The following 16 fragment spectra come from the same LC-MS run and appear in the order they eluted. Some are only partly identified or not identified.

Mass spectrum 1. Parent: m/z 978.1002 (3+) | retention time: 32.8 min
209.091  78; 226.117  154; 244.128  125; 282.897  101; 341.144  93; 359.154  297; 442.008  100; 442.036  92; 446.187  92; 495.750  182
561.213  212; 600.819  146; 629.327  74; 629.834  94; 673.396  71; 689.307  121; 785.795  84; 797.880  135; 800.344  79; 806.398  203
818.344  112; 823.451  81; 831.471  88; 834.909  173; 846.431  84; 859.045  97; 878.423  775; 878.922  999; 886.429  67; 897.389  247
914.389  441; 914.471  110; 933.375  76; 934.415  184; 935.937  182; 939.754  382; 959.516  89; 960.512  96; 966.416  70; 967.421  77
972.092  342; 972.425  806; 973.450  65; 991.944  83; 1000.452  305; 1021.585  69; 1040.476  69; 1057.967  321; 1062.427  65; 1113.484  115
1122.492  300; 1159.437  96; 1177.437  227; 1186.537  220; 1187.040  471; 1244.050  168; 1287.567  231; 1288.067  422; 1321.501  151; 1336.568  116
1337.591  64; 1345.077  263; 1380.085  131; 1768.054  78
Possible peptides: {"TDDKDDGEKSDDNLVVDVSNEDPASPR": "low"}
Ion assignments:
  972.425 y9
  1186.537 y11
  806.398 y15(2+)
  1321.501 b12
  1287.567 b24(2+)
  797.880 y15-NH3(2+)
  972.092 parent-H2O(3+)
  1288.067 b24(2+) 13C

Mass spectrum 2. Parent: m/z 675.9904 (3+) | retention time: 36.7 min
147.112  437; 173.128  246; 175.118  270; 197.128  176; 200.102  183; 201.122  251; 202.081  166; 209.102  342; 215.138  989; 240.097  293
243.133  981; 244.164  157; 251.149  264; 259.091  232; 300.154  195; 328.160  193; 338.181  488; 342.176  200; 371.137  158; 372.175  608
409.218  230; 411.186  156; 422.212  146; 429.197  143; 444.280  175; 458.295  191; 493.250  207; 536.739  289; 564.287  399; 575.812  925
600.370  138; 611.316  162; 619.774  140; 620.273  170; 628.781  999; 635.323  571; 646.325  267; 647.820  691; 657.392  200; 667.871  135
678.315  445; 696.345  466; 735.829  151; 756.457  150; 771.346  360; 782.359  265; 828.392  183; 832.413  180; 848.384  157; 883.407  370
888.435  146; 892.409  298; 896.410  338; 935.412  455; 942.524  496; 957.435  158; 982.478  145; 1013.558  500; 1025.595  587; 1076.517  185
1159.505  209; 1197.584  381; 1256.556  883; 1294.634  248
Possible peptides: {"IEEIADVPSHSSDQAASNR": "high"}
Explained intensity: 40%
Bond coverage: 12 of 18
Source protein: RNA polymerase II-associated protein 3 (rpap3, A0A671YLI3)
Ion assignments:
  175.118 y1
  646.325 y6
  848.384 y8
  935.412 y9
  536.739 y10(2+)
  1159.505 y11
  1256.556 y12
  628.781 y12(2+)
  678.315 y13(2+)
  735.829 y14(2+)
  771.346 y15(2+)
  892.409 y17(2+)
  243.133 b2
  372.175 b3
  619.774 y12-H2O(2+)
  620.273 y12-NH3(2+)
  883.407 y17-H2O(2+)
  215.138 a2
  300.154 internal-IAD
  429.197 internal-EIAD
Probable second peptide in the scan: TVHAGEVGPASVVK, 2+, precursor 675.87. Ions: y1 147.112, b2 201.122, b3 338.181, b4 409.218, y6 600.370, y7 657.392, y8 756.457, y10 942.524, y11 1013.558

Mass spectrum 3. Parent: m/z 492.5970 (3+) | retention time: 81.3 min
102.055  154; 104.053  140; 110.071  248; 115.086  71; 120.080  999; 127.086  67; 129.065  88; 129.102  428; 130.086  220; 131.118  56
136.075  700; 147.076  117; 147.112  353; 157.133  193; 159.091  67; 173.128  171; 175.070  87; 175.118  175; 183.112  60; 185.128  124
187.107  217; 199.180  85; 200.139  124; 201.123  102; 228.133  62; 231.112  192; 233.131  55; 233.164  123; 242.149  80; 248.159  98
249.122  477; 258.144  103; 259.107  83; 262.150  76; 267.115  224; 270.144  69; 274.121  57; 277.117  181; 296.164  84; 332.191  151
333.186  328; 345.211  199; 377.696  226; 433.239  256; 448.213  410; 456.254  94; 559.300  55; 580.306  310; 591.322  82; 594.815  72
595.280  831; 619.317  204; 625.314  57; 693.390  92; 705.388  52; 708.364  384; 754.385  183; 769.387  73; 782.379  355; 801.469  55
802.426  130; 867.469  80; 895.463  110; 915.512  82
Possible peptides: {"SSIAAMLDVKDPTK": "fairly high"}
Explained intensity: 17%
Bond coverage: 8 of 13
Source protein: Neural cell adhesion molecule L1-like protein (LOC115585484, A0A671VY04)
Ion assignments:
  147.112 y1
  248.159 y2
  345.211 y3
  802.426 y7
  915.512 y8
  559.300 y10(2+)
  594.815 y11(2+)
  175.070 b2
  129.102 y1-H2O
  130.086 y1-NH3
  270.144 b3-H2O
  147.076 a2
  104.053 imm(M)
Probable second peptide in the scan: AIRDYYLFTGQK, 3+, precursor 492.26. Ions: b2 185.128, y3 332.191, y4 433.239, b4 456.254, y5 580.306, b5 619.317, y6 693.390, b6 782.379, b7 895.463

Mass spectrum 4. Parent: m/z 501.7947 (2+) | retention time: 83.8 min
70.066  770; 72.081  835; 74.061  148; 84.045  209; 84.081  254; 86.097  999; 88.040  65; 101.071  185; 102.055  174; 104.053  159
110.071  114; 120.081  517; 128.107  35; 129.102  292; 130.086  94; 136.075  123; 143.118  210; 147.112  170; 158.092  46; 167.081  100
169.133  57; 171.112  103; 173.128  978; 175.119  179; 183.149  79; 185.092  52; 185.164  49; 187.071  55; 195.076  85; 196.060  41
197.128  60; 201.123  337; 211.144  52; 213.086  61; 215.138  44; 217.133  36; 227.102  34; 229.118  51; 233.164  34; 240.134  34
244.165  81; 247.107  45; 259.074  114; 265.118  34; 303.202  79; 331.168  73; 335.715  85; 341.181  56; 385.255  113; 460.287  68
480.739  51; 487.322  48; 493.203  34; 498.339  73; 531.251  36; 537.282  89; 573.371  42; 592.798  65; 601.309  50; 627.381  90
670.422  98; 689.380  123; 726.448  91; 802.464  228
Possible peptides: {"TVLSDALGVK": "high"}
Explained intensity: 52%
Bond coverage: 5 of 9
Source protein: Uncharacterized LOC115595801 (LOC115595801, A0A671WA99)
Ion assignments:
  147.112 y1
  303.202 y3
  487.322 y5
  244.165 y5(2+)
  689.380 y7
  802.464 y8
  201.123 b2
  129.102 y1-H2O
  130.086 y1-NH3
  74.061 a1
  173.128 a2
  143.118 internal-LG-CO
  171.112 internal-LG
  187.071 internal-DA
  72.081 imm(V)
  84.081 imm(K-NH3)
  86.097 imm(L/I)
  88.040 imm(D)

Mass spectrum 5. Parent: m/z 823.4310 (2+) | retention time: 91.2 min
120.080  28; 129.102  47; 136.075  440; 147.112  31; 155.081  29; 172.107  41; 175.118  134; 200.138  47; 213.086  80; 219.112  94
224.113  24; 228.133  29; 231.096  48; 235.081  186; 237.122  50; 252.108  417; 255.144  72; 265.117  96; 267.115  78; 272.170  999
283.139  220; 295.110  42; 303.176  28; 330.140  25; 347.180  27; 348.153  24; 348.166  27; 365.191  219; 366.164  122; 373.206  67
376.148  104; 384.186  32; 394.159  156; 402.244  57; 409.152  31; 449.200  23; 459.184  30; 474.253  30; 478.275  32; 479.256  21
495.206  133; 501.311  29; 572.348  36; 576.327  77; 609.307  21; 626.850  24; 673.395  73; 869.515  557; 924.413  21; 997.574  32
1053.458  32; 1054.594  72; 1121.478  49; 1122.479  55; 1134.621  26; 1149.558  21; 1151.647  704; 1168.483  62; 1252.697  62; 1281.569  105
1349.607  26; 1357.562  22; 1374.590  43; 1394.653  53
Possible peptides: {"[+42.0106]-STYTPGQPVTAVVQR": "high"}
Explained intensity: 53%
Bond coverage: 12 of 14
Source protein: Tax1-binding protein 3 (TAX1BP3, A0A671VPA9)
Ion assignments:
  175.118 y1
  303.176 y2
  402.244 y3
  501.311 y4
  572.348 y5
  673.395 y6
  869.515 y8
  997.574 y9
  1054.594 y10
  1151.647 y11
  576.327 y11(2+)
  1252.697 y12
  626.850 y12(2+)
  231.096 b2
  394.159 b3
  495.206 b4
  1134.621 y11-NH3
  213.086 b2-H2O
  376.148 b3-H2O
  366.164 a3
  155.081 internal-PG
  200.138 internal-VQ-CO
  228.133 internal-VQ
  237.122 internal-TY-CO
  265.117 internal-TY
  283.139 internal-PGQ
  384.186 internal-TPGQ
  479.256 internal-PGQPV
  136.075 imm(Y)

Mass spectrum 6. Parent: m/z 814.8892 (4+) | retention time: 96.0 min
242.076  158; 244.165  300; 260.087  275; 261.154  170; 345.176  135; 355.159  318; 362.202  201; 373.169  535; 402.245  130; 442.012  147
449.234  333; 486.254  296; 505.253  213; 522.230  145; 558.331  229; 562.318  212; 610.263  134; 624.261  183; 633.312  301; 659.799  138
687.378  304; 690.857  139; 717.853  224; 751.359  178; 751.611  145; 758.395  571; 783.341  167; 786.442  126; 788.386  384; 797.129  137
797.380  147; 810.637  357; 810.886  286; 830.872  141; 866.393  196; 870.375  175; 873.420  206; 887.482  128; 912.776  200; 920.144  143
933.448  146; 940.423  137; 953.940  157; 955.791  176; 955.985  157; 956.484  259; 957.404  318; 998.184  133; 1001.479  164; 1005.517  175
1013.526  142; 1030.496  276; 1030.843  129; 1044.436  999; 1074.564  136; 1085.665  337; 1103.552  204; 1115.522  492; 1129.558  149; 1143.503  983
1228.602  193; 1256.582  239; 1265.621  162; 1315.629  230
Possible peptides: {"APSHEYGGHSSHVTNVAFLHDNSHLISTGGK": "fairly high"}
Explained intensity: 25%
Bond coverage: 12 of 30
Source protein: EMAP like 2 (EML2, A0A671WED7)
Ion assignments:
  261.154 y3
  362.202 y4
  449.234 y5
  562.318 y6
  1013.526 y10
  1265.621 y12
  633.312 y12(2+)
  955.985 y18(2+)
  1005.517 y19(2+)
  797.129 y30(4+)
  522.230 b5
  624.261 b12(2+)
  830.872 b16(2+)
  866.393 b17(2+)
  345.176 y4-NH3
  810.637 parent-NH3(4+)
  797.380 y30(4+) 13C
  810.886 parent-NH3(4+) 13C
  956.484 y18(2+) 13C
Probable second peptide in the scan: VLAVNGVGEAEDEEDQVEGVQVR, 3+, precursor 814.40. Ions: y3 402.245, y5 558.331, y6 687.378, y7 786.442

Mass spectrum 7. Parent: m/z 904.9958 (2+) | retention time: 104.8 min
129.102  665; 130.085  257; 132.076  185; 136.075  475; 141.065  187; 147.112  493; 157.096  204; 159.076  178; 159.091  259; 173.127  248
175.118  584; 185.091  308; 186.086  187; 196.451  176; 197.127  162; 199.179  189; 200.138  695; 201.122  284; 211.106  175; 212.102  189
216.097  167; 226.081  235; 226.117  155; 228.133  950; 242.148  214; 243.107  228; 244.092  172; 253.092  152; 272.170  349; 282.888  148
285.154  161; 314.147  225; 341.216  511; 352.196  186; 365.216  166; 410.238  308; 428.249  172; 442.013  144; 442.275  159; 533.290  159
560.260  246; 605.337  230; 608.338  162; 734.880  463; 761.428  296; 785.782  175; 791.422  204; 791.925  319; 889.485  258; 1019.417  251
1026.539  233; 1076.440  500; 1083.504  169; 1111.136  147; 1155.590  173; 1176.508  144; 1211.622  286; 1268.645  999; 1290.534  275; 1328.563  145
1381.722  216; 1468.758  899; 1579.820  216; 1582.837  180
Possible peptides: {"NLISIGGQHQGVYGLPR": "high"}
Explained intensity: 59%
Bond coverage: 12 of 16
Source protein: Palmitoyl-protein thioesterase 1 (PPT1, A0A671U3Z8)
Ion assignments:
  175.118 y1
  272.170 y2
  442.275 y4
  605.337 y5
  761.428 y7
  889.485 y8
  1026.539 y9
  1211.622 y11
  1268.645 y12
  1381.722 y13
  1468.758 y14
  734.880 y14(2+)
  791.422 y15(2+)
  228.133 b2
  341.216 b3
  428.249 b4
  211.106 b2-NH3
  410.238 b4-H2O
  200.138 a2
  129.102 internal-GV-CO
  157.096 internal-GV
  173.127 internal-IS-CO
  186.086 internal-GQ
  201.122 internal-IS
  243.107 internal-GGQ
  285.154 internal-QGV
  136.075 imm(Y)
  791.925 y15(2+) 13C

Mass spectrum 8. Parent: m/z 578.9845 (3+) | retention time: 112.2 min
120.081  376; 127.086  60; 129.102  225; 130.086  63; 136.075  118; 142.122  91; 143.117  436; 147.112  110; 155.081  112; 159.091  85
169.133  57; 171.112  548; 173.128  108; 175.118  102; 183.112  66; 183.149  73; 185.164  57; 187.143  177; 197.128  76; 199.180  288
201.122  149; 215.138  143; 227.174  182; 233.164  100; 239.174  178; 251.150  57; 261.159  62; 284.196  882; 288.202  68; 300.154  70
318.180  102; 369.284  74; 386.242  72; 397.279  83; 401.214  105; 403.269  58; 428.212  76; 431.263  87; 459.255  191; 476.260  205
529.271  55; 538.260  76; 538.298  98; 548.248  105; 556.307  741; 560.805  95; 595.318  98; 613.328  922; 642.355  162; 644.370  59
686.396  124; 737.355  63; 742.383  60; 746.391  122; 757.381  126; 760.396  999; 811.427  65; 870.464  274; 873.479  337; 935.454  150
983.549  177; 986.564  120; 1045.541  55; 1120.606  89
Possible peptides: {"LTSLAEHILDIQPRE": "fairly high"}
Explained intensity: 14%
Bond coverage: 9 of 14
Source protein: Tumor necrosis factor receptor type 1-associated DEATH domain protein (TRADD, A0A2R2YUP0)
Ion assignments:
  401.214 y3
  529.271 y4
  642.355 y5
  757.381 y6
  870.464 y7
  983.549 y8
  1120.606 y9
  560.805 y9(2+)
  811.427 y14(2+)
  215.138 b2
  197.128 b2-H2O
  187.143 a2
Probable second peptide in the scan: GILLFGPPGTGK, 2+, precursor 578.84. Ions: y1 147.112, b2 171.112, b3 284.196, b4 397.279, y5 459.255, y6 556.307, y7 613.328, y8 760.396, y9 873.479, y10 986.564

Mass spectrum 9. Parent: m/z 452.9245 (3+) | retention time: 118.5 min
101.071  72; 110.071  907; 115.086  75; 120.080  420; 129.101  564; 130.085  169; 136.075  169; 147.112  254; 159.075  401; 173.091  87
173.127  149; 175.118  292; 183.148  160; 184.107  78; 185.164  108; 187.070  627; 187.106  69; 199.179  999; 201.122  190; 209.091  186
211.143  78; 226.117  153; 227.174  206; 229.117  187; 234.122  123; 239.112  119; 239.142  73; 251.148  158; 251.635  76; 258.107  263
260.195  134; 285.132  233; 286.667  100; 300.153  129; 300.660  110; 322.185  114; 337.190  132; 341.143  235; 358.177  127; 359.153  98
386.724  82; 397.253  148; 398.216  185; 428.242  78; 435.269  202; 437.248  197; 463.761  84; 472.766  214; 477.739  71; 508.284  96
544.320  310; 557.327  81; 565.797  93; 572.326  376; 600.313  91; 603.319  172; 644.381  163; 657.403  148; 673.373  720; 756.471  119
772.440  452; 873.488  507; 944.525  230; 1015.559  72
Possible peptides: {"LLDAATVTHLFR": "high"}
Explained intensity: 67%
Bond coverage: 10 of 11
Source protein: Proteasome subunit alpha type (LOC115573545, A0A671VIW7)
Ion assignments:
  175.118 y1
  322.185 y2
  435.269 y3
  572.326 y4
  286.667 y4(2+)
  673.373 y5
  337.190 y5(2+)
  772.440 y6
  386.724 y6(2+)
  873.488 y7
  437.248 y7(2+)
  944.525 y8
  472.766 y8(2+)
  1015.559 y9
  508.284 y9(2+)
  565.797 y10(2+)
  227.174 b2
  428.242 y7-H2O(2+)
  463.761 y8-H2O(2+)
  199.179 a2
  159.075 internal-DA-CO
  173.091 internal-AT
  173.127 internal-TV-CO
  187.070 internal-DA
  201.122 internal-TV
  229.117 internal-LD
  239.112 internal-TH
  251.148 internal-HL
  258.107 internal-DAA
  300.153 internal-LDA
  359.153 internal-DAAT
  398.216 internal-HLF
  110.071 imm(H)
  120.080 imm(F)
Probable second peptide in the scan: NKPLM[+15.9949]VIFHLK, 3+, precursor 452.60. Ions: y1 147.112, y2 260.195, y3 397.253, y4 544.320, b5 600.313, y5 657.403, y6 756.471

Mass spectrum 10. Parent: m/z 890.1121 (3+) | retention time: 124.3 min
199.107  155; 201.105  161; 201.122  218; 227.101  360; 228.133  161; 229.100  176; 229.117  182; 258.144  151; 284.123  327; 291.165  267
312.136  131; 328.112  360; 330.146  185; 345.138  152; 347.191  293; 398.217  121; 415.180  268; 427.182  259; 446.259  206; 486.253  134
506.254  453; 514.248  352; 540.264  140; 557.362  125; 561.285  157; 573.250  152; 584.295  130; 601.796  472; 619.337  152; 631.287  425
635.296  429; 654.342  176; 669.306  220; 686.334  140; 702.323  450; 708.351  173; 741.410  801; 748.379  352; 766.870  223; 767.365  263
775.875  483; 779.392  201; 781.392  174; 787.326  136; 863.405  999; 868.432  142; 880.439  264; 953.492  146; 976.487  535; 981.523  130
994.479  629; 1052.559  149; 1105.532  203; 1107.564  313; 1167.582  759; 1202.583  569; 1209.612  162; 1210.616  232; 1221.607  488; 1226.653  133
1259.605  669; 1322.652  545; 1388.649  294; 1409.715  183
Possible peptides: {"ADIDVKVPDVDIEGPEIDIESQSGK": "high"}
Explained intensity: 55%
Bond coverage: 16 of 24
Source protein: AHNAK nucleoprotein (AHNAK, A0A671VWS5)
Ion assignments:
  291.165 y3
  506.254 y5
  635.296 y6
  748.379 y7
  863.405 y8
  976.487 y9
  1105.532 y10
  1202.583 y11
  601.796 y11(2+)
  1259.605 y12
  1388.649 y13
  415.180 b4
  514.248 b5
  741.410 b7
  953.492 b9
  1052.559 b10
  1167.582 b11
  584.295 b11(2+)
  1409.715 b13
  486.253 a5
  199.107 internal-PE-CO
  201.122 internal-DI-CO
  227.101 internal-PE
  229.117 internal-DI
  284.123 internal-EGP
  345.138 internal-ESQ
  427.182 internal-PDVD
  540.264 internal-PDVDI
  669.306 internal-PDVDIE

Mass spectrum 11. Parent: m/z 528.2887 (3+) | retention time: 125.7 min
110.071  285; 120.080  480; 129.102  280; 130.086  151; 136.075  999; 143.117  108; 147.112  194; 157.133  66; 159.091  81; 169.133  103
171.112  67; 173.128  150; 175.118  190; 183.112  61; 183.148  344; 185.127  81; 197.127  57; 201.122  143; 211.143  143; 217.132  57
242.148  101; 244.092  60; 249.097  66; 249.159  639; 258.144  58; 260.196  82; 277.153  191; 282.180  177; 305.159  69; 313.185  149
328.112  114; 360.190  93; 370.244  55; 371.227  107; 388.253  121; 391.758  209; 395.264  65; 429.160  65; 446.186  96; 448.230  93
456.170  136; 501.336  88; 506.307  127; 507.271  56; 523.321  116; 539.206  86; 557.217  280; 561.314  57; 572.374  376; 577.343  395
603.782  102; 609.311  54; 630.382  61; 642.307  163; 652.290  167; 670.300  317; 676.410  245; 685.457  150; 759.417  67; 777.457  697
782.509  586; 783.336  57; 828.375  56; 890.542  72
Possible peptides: {"TPDDQLMPIAIQLK": "high"}
Explained intensity: 39%
Bond coverage: 10 of 13
Source protein: Arachidonate 12-lipoxygenase, 12R-type-like (LOC115592157, A0A671WZH0)
Ion assignments:
  147.112 y1
  260.196 y2
  388.253 y3
  501.336 y4
  572.374 y5
  685.457 y6
  782.509 y7
  391.758 y7(2+)
  429.160 b4
  557.217 b5
  670.300 b6
  129.102 y1-H2O
  130.086 y1-NH3
  370.244 y3-H2O
  371.227 y3-NH3
  539.206 b5-H2O
  652.290 b6-H2O
  783.336 b7-H2O
  171.112 a2
  642.307 a6
  282.180 internal-PIA
  313.185 internal-AIQ
  328.112 internal-PDD
  395.264 internal-PIAI
  456.170 internal-PDDQ
  523.321 internal-PIAIQ
Probable second peptide in the scan: YLTVAAIFR, 2+, precursor 527.31. Ions: y1 175.118, b2 277.153, y4 506.307, y5 577.343, y6 676.410, y7 777.457, y8 890.542

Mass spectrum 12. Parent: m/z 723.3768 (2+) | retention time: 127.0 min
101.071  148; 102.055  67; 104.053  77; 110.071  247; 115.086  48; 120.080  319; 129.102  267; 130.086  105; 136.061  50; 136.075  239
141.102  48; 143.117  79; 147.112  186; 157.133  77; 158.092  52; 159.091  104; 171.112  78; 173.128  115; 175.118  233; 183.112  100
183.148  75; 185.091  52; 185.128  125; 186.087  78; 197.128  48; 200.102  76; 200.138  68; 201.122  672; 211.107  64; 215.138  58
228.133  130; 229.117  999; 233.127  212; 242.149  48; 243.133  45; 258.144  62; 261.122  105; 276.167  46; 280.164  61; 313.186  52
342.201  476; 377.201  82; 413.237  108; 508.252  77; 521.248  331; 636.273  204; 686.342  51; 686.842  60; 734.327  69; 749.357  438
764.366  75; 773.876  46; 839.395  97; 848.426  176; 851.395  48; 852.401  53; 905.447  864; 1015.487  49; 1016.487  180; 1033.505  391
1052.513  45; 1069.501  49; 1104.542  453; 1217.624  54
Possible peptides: {"DLLAQGVLDNMTR": "high"}
Explained intensity: 64%
Bond coverage: 10 of 12
Source protein: Leukocyte elastase inhibitor (LOC115569725, A0A671Z3M0)
Ion assignments:
  175.118 y1
  276.167 y2
  521.248 y4
  636.273 y5
  749.357 y6
  848.426 y7
  905.447 y8
  1033.505 y9
  1104.542 y10
  1217.624 y11
  229.117 b2
  342.201 b3
  413.237 b4
  158.092 y1-NH3
  1015.487 y9-H2O
  1016.487 y9-NH3
  508.252 y9-H2O(2+)
  211.107 b2-H2O
  201.122 a2
  157.133 internal-LA-CO
  185.128 internal-LA
  186.087 internal-QG
  200.102 internal-AQ
  313.186 internal-LAQ
  101.071 imm(Q)
  104.053 imm(M)

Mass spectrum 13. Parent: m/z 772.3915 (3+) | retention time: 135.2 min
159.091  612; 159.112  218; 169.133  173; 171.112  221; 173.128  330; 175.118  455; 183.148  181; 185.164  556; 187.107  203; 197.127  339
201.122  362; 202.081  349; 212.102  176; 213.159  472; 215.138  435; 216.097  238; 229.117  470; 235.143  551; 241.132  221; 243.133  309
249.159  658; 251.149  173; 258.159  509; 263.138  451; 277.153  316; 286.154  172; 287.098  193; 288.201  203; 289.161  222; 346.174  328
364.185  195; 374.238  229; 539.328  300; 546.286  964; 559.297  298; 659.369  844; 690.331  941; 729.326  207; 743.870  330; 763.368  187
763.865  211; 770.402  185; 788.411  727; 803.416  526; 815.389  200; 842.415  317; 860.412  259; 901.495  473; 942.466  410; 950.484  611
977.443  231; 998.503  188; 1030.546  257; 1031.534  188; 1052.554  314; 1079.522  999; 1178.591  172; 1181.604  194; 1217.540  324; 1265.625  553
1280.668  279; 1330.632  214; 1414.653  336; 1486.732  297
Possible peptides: {"SNNYIHIGVDTAELELGDNLK": "high"}
Explained intensity: 23%
Bond coverage: 10 of 20
Ion assignments:
  374.238 y3
  546.286 y5
  659.369 y6
  788.411 y7
  901.495 y8
  1030.546 y9
  202.081 b2
  729.326 b6
  842.415 b7
  998.503 b9
  1414.653 b13
  770.402 y7-H2O
  287.098 internal-GDN

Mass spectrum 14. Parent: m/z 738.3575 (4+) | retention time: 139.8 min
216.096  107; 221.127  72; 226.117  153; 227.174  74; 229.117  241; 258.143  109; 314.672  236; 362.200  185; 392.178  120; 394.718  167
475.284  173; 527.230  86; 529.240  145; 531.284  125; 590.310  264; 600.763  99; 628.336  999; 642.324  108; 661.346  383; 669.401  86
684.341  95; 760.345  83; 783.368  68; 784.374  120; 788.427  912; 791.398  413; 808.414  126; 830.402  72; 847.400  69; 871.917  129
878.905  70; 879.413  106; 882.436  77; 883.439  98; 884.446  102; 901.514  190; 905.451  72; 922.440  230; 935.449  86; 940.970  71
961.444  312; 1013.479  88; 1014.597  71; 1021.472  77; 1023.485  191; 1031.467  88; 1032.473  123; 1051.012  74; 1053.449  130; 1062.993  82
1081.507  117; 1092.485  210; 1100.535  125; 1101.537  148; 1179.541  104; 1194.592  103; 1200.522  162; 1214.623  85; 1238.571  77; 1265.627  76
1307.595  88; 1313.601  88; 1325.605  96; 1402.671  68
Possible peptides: {"ALTNHFYNMVQTQHALGDTFADLSQK": "high"}
Explained intensity: 29%
Bond coverage: 13 of 25
Source protein: ADP-ribosylation factor interacting protein 2b (ARFIP2, A0A671WJQ3)
Ion assignments:
  362.200 y3
  475.284 y4
  590.310 y5
  661.346 y6
  808.414 y7
  1081.507 y10
  1194.592 y11
  1265.627 y12
  684.341 b6
  847.400 b7
  961.444 b8
  1092.485 b9
  878.905 b15(2+)
  935.449 b16(2+)
  1021.472 b18(2+)
  1238.571 b22(2+)
  258.143 y2-NH3
  871.917 y16-NH3(2+)
  1062.993 b19-H2O(2+)
  879.413 b15(2+) 13C

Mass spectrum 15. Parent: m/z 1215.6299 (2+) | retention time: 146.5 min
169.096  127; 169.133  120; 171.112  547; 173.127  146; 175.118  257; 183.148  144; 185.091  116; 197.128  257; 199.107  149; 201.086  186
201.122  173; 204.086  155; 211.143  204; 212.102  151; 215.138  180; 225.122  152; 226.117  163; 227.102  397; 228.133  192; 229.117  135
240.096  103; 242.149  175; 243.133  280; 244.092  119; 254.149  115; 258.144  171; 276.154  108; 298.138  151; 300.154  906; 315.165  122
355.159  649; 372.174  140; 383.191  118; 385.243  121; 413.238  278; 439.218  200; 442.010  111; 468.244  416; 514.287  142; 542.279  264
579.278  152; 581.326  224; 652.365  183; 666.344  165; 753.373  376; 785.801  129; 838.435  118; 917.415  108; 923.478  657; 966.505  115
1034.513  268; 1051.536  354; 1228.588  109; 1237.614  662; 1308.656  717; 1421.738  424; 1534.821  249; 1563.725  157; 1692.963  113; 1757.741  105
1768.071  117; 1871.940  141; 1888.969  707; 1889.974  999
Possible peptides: {"AVELEPEQLLAWQGLSNLYEK": "high"}
Explained intensity: 76%
Bond coverage: 14 of 20
Source protein: SKI3 subunit of superkiller complex (SKIC3, A0A671Y6Z5)
Ion assignments:
  276.154 y2
  439.218 y3
  666.344 y5
  753.373 y6
  923.478 y8
  1051.536 y9
  1237.614 y10
  1308.656 y11
  1421.738 y12
  1534.821 y13
  1888.969 y16
  171.112 b2
  300.154 b3
  413.238 b4
  542.279 b5
  258.144 y2-H2O
  1034.513 y9-NH3
  1871.940 y16-NH3
  385.243 a4
  514.287 a5
  173.127 internal-LS-CO
  199.107 internal-EP-CO
  201.122 internal-LS
  215.138 internal-EL-CO
  225.122 internal-EL-H2O
  227.102 internal-EP
  228.133 internal-NL
  229.117 internal-VE
  242.149 internal-QL
  243.133 internal-EL
  315.165 internal-LSN
  355.159 internal-PEQ
  372.174 internal-ELE
  468.244 internal-PEQL
  581.326 internal-PEQLL
  652.365 internal-PEQLLA
  1889.974 y16 13C

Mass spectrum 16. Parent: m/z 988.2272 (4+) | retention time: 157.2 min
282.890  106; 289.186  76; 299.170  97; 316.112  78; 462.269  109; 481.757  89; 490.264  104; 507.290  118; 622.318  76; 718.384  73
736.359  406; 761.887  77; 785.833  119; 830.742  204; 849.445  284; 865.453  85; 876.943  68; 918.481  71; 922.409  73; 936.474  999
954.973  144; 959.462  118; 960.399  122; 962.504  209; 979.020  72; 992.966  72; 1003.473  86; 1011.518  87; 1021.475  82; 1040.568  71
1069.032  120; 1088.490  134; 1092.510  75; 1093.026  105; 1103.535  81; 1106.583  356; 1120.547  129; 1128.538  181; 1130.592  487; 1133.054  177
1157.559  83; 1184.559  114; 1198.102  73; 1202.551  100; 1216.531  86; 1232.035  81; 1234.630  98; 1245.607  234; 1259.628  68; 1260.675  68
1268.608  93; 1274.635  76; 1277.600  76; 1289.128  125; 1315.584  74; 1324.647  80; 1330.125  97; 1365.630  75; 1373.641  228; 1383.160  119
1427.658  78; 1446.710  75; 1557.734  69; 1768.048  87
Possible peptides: {"SQMTGQINVEVDASPQQDLSAVMAEIREQYENVAAK": "fairly high"}
Explained intensity: 22%
Bond coverage: 11 of 35
Source protein: Keratin 15 (krt94, A0A671TYG0)
Ion assignments:
  289.186 y3
  954.973 y17(2+)
  1011.518 y18(2+)
  1069.032 y19(2+)
  1133.054 y20(2+)
  1245.607 y22(2+)
  830.742 y22(3+)
  1289.128 y23(2+)
  1324.647 y24(2+)
  959.462 b9
  1088.490 b10
  1373.641 b13
  1557.734 b15
  299.170 internal-GQI

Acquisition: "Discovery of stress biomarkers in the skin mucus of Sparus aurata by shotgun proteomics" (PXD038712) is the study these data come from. Source organism: Sparus aurata. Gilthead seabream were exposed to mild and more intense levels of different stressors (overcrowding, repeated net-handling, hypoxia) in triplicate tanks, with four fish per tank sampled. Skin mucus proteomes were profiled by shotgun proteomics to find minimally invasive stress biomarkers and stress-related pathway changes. Sample conditions: material: skin mucus; treatment: hypoxia. Proteins were cut into peptides with trypsin. The measurements were made on Q Exactive.